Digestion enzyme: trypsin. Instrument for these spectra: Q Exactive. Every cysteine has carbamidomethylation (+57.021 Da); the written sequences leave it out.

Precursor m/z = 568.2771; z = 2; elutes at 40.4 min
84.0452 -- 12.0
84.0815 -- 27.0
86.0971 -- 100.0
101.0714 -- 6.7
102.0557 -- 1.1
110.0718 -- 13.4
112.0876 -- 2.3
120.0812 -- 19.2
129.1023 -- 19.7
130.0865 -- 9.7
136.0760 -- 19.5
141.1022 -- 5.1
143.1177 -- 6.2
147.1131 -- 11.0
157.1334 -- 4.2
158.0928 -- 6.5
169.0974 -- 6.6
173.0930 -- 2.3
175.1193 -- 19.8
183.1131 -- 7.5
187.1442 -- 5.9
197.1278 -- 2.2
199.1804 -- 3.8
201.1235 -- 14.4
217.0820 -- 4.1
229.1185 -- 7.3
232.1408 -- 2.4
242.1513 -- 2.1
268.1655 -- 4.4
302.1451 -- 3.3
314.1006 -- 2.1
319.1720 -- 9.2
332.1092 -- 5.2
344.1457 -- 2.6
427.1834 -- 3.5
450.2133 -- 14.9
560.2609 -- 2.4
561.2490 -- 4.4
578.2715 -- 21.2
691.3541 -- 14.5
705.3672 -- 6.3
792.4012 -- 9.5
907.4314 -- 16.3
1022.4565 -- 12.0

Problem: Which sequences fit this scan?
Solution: LDDTLQMSGR - confident

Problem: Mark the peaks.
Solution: 175.12 = y1, 232.14 = y2, 319.17 = y3, 450.21 = y4, 578.27 = y5, 691.35 = y6, 792.40 = y7, 907.43 = y8, 1022.46 = y9, 229.12 = b2, 344.15 = b3, 158.09 = y1-17, 302.15 = y3-17, 560.26 = y5-18, 561.25 = y5-17, 427.18 = b4-18, 201.12 = a2, 217.08 = int DT, 242.15 = int LQ, 314.10 = int DDT-18, 332.11 = int DDT, 84.05 = immonium Q-17, 86.10 = immonium L/I, 101.07 = immonium Q, 112.09 = immonium R-17

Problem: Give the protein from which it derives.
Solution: ABC transporter G family member 34 (ABCG34, Q7PC87), residues 223 to 232 (not unique: other genes encoding it, 3).

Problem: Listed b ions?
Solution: b2 and b3.

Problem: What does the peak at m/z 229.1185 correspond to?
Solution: m/z 229.1185: b2, the first 2 residues (LD), charge 1+.

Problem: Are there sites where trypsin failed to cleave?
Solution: None present.